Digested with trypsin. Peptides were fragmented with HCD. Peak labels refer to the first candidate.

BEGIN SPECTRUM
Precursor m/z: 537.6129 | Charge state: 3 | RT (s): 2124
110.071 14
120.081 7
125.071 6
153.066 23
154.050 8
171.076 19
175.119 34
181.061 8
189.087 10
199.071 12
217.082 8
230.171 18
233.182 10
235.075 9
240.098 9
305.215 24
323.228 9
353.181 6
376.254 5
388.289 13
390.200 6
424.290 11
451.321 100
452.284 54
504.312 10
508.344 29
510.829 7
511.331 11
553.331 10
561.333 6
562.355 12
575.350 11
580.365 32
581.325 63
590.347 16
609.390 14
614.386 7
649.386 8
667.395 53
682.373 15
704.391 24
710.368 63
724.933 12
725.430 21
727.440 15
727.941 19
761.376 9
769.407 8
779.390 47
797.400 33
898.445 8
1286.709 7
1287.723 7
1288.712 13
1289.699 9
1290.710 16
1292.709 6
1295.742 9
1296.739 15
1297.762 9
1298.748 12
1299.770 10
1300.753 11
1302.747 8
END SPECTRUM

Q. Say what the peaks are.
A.
451.321 y1
580.365 y2
667.395 y3
452.284 b1
581.325 b2
710.368 b3
797.400 b4
562.355 y2-H2O
649.386 y3-H2O
779.390 b4-H2O
424.290 a1
553.331 a2
682.373 a3
769.407 a4
189.087 internal ES-CO
199.071 internal ES-H2O
217.082 internal ES
235.075 internal SM(ox)
120.081 F immonium
305.215 intact tag

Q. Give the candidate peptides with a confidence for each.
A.
1. (tmtpro)-FEESM(ox)SEK(tmtpro), probability 0.99

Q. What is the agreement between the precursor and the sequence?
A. That is an error of +0.9 ppm, since the calculated m/z is 537.6124.